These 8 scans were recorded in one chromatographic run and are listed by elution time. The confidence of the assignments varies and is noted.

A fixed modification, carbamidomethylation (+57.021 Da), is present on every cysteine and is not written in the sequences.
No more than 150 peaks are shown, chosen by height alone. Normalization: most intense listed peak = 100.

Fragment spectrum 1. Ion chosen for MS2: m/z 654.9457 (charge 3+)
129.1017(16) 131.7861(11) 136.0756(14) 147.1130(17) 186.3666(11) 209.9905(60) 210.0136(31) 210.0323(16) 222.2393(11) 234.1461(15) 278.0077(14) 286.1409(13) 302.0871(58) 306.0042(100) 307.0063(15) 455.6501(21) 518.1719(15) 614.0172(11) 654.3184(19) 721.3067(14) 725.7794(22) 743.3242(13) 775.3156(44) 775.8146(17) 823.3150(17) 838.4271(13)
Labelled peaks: [(147.1130, "y(1) +K"), (234.1461, "y(2) +S"), (721.3067, "y(7)"), (725.7794, "y(13)++"), (775.3156, "y(14)++ +V"), (286.1409, "b(3) +GDL"), (743.3242, "b(14)++"), (129.1017, "y(1)-H2O"), (775.8146, "y(14)++ M+1")]
Rank 1: GDLQVMGHM[Oxidation]QEGEGEDSK
Confidence: 0.45
Other contenders: GDLQVM[Oxidation]GHMQEGEGEDSK 0.45

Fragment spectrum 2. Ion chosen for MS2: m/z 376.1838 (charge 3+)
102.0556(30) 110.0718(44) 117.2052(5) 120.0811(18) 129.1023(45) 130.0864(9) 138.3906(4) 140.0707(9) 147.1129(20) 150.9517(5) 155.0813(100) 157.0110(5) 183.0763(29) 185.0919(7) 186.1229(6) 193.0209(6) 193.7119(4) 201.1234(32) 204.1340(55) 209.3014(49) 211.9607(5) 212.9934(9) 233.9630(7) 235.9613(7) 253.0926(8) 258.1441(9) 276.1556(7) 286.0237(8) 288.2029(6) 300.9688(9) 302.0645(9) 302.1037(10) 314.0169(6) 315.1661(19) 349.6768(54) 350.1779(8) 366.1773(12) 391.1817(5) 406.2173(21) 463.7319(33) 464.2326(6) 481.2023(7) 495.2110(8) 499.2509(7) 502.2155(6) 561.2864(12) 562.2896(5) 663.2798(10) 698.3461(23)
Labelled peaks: [(147.1129, "y(1) +K"), (204.1340, "y(2) +G"), (561.2864, "y(5) +DLE"), (698.3461, "y(6) +H"), (349.6768, "y(6)++"), (406.2173, "y(7)++ +I"), (463.7319, "y(8)++ +D"), (499.2509, "y(9)++ +A"), (129.1023, "y(1)-H2O"), (130.0864, "y(1)-NH3"), (186.1229, "y(2)-H2O"), (315.1661, "y(3)-H2O"), (183.0763, "b(2)-H2O"), (102.0556, "a(1)"), (253.0926, "internal HD"), (366.1773, "internal DIH"), (481.2023, "internal DIHD"), (110.0718, "immonium H"), (350.1779, "y(6)++ M+1"), (464.2326, "y(8)++ M+1"), (562.2896, "y(5) M+1")]
Rank 1: EADIHDLEGK
Confidence: 0.50
Other contenders: EADLHDLEGK 0.50

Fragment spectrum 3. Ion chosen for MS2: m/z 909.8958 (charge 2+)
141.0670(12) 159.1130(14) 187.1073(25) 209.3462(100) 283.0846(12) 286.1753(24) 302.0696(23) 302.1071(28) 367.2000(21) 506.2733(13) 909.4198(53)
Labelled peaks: [(367.2000, "y(3) +YGK"), (187.1073, "b(2) +SV"), (286.1753, "b(3) +V"), (159.1130, "a(2)")]
Rank 1: SVVADDGDDGFQM[Oxidation]VYGK
Confidence: 0.60

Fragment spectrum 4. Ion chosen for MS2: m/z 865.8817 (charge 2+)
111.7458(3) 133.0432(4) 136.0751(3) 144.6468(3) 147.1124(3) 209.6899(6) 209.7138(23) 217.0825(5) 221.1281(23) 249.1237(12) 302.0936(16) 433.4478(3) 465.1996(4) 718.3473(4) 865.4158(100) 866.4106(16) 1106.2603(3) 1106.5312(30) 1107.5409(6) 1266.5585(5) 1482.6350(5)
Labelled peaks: [(147.1124, "y(1) +K"), (1106.5312, "y(10)"), (1266.5585, "y(11) +C"), (1482.6350, "y(13) +SE"), (249.1237, "b(2) +TF"), (465.1996, "b(4) +SE"), (221.1281, "a(2)"), (217.0825, "internal SE"), (133.0432, "immonium C(cam)"), (1107.5409, "y(10) M+1")]
Rank 1: TFSECPEDASFDVVK
Confidence: 0.90
Mods: only the fixed ones; Chemical formula: C75H111N17O28S; Backbone bonds with an ion: 4 of 14; Residues whose order the peaks leave open: T1-F2, S3-E4, P6-V14

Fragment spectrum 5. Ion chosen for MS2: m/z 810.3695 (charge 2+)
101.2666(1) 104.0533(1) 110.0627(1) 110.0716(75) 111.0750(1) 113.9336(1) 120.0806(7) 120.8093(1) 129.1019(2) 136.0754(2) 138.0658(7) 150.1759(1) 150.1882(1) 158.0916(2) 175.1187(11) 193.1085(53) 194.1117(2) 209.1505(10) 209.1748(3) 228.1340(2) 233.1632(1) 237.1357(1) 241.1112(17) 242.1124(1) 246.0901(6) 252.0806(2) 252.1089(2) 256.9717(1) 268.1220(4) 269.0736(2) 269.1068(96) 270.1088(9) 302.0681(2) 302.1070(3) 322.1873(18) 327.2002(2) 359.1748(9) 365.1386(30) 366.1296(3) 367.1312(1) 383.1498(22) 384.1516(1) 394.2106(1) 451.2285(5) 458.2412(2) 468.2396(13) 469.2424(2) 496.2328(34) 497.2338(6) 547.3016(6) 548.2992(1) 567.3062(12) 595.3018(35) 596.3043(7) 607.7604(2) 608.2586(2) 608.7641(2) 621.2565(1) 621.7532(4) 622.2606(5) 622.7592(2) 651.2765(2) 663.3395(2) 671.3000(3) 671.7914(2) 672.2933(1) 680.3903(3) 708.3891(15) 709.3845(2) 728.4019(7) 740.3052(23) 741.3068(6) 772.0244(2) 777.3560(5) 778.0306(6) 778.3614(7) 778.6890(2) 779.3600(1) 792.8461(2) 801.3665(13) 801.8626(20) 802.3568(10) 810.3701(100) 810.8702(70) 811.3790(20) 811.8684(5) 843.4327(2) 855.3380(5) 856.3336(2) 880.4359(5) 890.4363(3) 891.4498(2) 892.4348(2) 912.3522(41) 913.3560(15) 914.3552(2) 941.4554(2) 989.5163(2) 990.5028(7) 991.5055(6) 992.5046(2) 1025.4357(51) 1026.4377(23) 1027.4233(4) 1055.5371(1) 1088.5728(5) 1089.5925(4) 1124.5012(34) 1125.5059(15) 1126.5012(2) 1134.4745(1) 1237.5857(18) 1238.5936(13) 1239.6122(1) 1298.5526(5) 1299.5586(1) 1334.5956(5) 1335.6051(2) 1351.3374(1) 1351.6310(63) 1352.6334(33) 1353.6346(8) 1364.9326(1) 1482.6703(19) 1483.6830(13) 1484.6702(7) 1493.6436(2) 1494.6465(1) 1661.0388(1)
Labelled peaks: [(175.1187, "y(1) +R"), (322.1873, "y(2) +F"), (451.2285, "y(3) +E"), (740.3052, "y(5) +CE"), (855.3380, "y(6) +D"), (912.3522, "y(7) +G"), (1025.4357, "y(8) +L"), (1124.5012, "y(9) +V"), (1237.5857, "y(10) +L"), (1351.6310, "y(11) +N"), (1482.6703, "y(12) +M"), (269.1068, "b(2) +HM"), (383.1498, "b(3) +N"), (496.2328, "b(4) +L"), (595.3018, "b(5) +V"), (708.3891, "b(6) +L"), (880.4359, "b(8) +GD"), (1298.5526, "b(11) +CEE"), (158.0916, "y(1)-NH3"), (1334.5956, "y(11)-NH3"), (365.1386, "b(3)-H2O"), (241.1112, "a(2)"), (468.2396, "a(4)"), (567.3062, "a(5)"), (680.3903, "a(6)"), (801.3665, "prec-H2O++"), (801.8626, "prec-NH3++"), (810.3701, "prec++"), (228.1340, "internal NL"), (246.0901, "internal MN"), (327.2002, "internal NLV"), (359.1748, "internal MNL"), (458.2412, "internal MNLV"), (104.0533, "immonium M"), (110.0716, "immonium H"), (120.0806, "immonium F"), (111.0750, "immonium H M+1"), (242.1124, "a(2) M+1"), (270.1088, "b(2) M+1"), (384.1516, "b(3) M+1"), (469.2424, "a(4) M+1"), (497.2338, "b(4) M+1"), (596.3043, "b(5) M+1"), (741.3068, "y(5) M+1"), (810.8702, "prec++ M+1"), (811.3790, "prec++ M+2"), (856.3336, "y(6) M+1"), (913.3560, "y(7) M+1"), (914.3552, "y(7) M+2"), (1026.4377, "y(8) M+1"), (1125.5059, "y(9) M+1"), (1126.5012, "y(9) M+2"), (1238.5936, "y(10) M+1"), (1299.5586, "b(11) M+1"), (1335.6051, "y(11)-NH3 M+1"), (1352.6334, "y(11) M+1"), (1353.6346, "y(11) M+2"), (1483.6830, "y(12) M+1")]
Rank 1: HMNLVLGDCEEFR
Confidence: 0.99
Mods: only the fixed ones; Chemical formula: C68H106N20O22S2; Backbone bonds with an ion: 11 of 12; Residues whose order the peaks leave open: C9-E10

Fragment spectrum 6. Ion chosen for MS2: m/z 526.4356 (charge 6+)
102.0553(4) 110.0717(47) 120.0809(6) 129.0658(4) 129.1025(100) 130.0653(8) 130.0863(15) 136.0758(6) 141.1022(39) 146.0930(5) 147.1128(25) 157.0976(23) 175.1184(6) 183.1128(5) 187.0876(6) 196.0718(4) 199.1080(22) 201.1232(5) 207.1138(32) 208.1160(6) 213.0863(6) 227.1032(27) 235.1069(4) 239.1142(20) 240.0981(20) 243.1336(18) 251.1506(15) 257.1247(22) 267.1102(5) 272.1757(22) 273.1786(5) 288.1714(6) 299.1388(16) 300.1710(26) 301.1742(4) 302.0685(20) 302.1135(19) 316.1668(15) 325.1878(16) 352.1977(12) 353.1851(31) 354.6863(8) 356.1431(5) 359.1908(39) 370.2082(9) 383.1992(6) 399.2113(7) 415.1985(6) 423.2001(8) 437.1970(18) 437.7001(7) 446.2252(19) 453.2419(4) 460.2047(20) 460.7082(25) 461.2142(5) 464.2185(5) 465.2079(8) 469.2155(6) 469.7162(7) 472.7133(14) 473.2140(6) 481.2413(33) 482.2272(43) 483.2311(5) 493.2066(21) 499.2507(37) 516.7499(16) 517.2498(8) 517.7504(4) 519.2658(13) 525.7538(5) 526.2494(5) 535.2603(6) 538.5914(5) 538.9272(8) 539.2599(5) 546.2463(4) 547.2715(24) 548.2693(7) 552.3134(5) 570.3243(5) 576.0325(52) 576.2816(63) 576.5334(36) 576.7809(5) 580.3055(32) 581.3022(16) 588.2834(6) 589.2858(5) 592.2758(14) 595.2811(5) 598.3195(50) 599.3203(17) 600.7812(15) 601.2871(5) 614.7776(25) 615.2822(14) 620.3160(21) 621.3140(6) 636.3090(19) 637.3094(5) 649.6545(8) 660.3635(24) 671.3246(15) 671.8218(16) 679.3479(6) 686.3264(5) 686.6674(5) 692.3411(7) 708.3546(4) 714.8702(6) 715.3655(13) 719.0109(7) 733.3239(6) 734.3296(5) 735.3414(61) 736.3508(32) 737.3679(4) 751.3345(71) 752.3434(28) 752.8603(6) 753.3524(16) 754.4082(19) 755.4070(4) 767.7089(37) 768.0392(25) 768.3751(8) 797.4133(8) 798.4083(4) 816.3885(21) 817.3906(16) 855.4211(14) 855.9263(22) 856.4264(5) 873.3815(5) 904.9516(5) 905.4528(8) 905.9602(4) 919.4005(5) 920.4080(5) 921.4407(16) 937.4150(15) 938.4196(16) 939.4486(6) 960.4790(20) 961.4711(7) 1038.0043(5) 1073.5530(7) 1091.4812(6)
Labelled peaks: [(147.1128, "y(1) +K"), (359.1908, "y(3) +PD"), (446.2252, "y(4) +S"), (547.2715, "y(5) +T"), (660.3635, "y(6) +L"), (797.4133, "y(7) +H"), (399.2113, "y(7)++"), (960.4790, "y(8) +Y"), (1073.5530, "y(9) +L"), (679.3479, "y(11)++ +FH"), (714.8702, "y(12)++ +A"), (855.4211, "y(15)++ +SGH"), (904.9516, "y(16)++ +V"), (1038.0043, "y(18)++ +EH"), (692.3411, "y(18)+++"), (767.7089, "y(20)+++ +PE"), (257.1247, "b(2) +QQ"), (370.2082, "b(3) +I"), (499.2507, "b(4) +E"), (598.3195, "b(5) +V"), (754.4082, "b(7) +VG"), (129.1025, "y(1)-H2O"), (130.0863, "y(1)-NH3"), (239.1142, "b(2)-H2O"), (240.0981, "b(2)-NH3"), (352.1977, "b(3)-H2O"), (353.1851, "b(3)-NH3"), (481.2413, "b(4)-H2O"), (482.2272, "b(4)-NH3"), (580.3055, "b(5)-H2O"), (570.3243, "a(5)"), (356.1431, "internal PEE"), (493.2066, "internal PEEH"), (592.2758, "internal PEEHV"), (102.0553, "immonium E"), (110.0717, "immonium H"), (120.0809, "immonium F"), (136.0758, "immonium Y"), (483.2311, "b(4)-NH3 M+1"), (599.3203, "b(5) M+1"), (755.4070, "b(7) M+1"), (768.0392, "y(20)+++ M+1"), (768.3751, "y(20)+++ M+2"), (855.9263, "y(15)++ M+1"), (856.4264, "y(15)++ M+2"), (905.4528, "y(16)++ M+1"), (905.9602, "y(16)++ M+2")]
Rank 1: QQIEVVGVPEEHVSGHAFHLYHLTSPDK
Confidence: 0.99
Mods: none; Chemical formula: C142H213N39O43; Backbone bonds with an ion: 19 of 27; Residues whose order the peaks leave open: V6-G7, P9-E10, E11-H12, S14-H16, F18-H19, P26-D27

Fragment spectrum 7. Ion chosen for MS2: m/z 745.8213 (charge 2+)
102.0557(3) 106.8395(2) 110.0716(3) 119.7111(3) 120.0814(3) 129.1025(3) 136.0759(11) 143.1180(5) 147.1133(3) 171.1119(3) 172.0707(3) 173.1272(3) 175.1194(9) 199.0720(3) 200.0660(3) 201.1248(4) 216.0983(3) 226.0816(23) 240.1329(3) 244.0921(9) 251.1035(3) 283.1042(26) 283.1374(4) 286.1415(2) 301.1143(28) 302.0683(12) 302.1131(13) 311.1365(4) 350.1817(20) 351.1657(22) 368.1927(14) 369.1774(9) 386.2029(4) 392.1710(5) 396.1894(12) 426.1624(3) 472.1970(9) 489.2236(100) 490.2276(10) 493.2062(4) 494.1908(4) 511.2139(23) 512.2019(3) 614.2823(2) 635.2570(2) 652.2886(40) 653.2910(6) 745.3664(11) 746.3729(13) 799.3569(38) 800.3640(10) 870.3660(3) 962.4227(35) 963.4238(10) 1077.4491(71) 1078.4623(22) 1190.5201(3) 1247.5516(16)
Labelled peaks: [(175.1194, "y(1) +R"), (392.1710, "y(3) +GC"), (489.2236, "y(4) +P"), (652.2886, "y(5) +Y"), (799.3569, "y(6) +F"), (962.4227, "y(7) +Y"), (1077.4491, "y(8) +D"), (1190.5201, "y(9) +I"), (1247.5516, "y(10) +G"), (244.0921, "b(2) +EN"), (301.1143, "b(3) +G"), (472.1970, "y(4)-NH3"), (635.2570, "y(5)-NH3"), (226.0816, "b(2)-H2O"), (283.1042, "b(3)-H2O"), (396.1894, "b(4)-H2O"), (511.2139, "b(5)-H2O"), (512.2019, "b(5)-NH3"), (102.0557, "a(1)"), (216.0983, "a(2)"), (143.1180, "internal GI-CO"), (171.1119, "internal GI"), (172.0707, "internal NG"), (286.1415, "internal GID"), (311.1365, "internal YF"), (120.0814, "immonium F"), (136.0759, "immonium Y"), (490.2276, "y(4) M+1"), (653.2910, "y(5) M+1"), (800.3640, "y(6) M+1"), (963.4238, "y(7) M+1")]
Rank 1: ENGIDYFYPGCR
Confidence: 0.99
Mods: only the fixed ones; Chemical formula: C66H91N17O21S; Backbone bonds with an ion: 9 of 11; Residues whose order the peaks leave open: E1-N2, G10-C11

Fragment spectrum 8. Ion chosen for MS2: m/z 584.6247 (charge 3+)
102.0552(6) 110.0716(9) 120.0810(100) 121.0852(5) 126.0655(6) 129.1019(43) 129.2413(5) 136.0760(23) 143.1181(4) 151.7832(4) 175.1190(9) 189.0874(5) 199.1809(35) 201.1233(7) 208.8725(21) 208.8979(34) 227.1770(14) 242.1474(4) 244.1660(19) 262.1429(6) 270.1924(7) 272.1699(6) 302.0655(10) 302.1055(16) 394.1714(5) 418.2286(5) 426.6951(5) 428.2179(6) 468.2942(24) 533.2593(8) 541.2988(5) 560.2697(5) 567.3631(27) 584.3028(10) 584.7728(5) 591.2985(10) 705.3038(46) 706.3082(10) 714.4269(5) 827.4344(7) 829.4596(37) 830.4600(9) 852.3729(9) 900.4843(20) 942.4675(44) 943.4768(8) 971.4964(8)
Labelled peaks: [(244.1660, "y(2) +PK"), (418.2286, "y(4) +SS"), (533.2593, "y(5) +D"), (705.3038, "y(7) +GD"), (852.3729, "y(8) +F"), (426.6951, "y(8)++"), (270.1924, "b(2) +IR"), (567.3631, "b(5) +PSL"), (714.4269, "b(6) +F"), (829.4596, "b(7) +D"), (900.4843, "b(8) +A"), (129.1019, "y(1)-H2O"), (175.1190, "b(3)-H2O++"), (201.1233, "internal SL"), (560.2697, "internal PSLFD"), (120.0810, "immonium F"), (121.0852, "immonium F M+1"), (706.3082, "y(7) M+1"), (830.4600, "b(7) M+1")]
Rank 1: IRPSLFDAFGDDSSPK
Confidence: 0.99
Mods: none; Chemical formula: C78H118N20O26; Backbone bonds with an ion: 9 of 15; Residues whose order the peaks leave open: I1-R2, P3-L5, G10-D11, P15-K16

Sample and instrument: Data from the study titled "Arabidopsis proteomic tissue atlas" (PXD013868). The sample comes from Arabidopsis thaliana. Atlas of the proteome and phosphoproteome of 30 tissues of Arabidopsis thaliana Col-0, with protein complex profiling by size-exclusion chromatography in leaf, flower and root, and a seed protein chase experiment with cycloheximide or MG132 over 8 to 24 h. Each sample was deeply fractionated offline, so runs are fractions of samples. Sample details: strain: Columbia-0; genotype: wild type. Proteolysis was carried out with trypsin. Tandem mass spectra were obtained on Q Exactive HF by means of HCD fragmentation.